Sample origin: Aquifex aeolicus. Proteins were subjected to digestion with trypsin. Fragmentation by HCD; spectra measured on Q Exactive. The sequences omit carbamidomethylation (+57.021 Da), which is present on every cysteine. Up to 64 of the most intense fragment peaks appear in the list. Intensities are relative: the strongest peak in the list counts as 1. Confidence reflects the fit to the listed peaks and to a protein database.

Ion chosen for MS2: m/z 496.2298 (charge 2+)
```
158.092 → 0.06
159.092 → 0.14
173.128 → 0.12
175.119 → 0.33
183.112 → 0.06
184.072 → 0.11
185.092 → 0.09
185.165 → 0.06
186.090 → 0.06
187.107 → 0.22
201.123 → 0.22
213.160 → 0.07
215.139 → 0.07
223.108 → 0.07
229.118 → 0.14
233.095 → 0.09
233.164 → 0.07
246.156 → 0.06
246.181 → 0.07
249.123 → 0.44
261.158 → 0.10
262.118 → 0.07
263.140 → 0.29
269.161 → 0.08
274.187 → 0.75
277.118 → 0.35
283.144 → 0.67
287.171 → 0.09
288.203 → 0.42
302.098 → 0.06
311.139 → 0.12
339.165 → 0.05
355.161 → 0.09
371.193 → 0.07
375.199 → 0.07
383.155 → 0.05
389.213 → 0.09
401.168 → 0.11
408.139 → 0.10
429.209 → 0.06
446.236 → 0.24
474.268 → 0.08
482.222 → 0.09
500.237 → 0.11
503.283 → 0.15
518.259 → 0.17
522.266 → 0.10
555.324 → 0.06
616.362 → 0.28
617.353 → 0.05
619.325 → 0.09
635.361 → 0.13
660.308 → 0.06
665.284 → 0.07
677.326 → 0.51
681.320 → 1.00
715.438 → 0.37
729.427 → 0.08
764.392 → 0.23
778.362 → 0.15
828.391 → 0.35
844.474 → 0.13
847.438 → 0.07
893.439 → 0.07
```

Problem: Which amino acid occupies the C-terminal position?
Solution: R = arginine.

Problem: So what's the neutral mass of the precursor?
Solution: First m/z − 1.00728, then × 2: 990.445 Da.

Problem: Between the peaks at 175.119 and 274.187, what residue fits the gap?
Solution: The match is valine (V): gap 99.068, residue mass 99.068.

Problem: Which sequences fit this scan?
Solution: YFYEDVR
ID confidence: very high
Could also be: none found

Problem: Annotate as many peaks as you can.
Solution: 158.09: y(1)-NH3; 175.12: y(1); 274.19: y(2); 283.14: a(2); 311.14: b(2); 389.21: y(3); 408.14: int YED; 518.26: y(4); 681.32: y(5); 828.39: y(6)

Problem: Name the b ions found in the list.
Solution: b2.

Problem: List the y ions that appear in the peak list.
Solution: y1, y2, y3, y4, y5 and y6.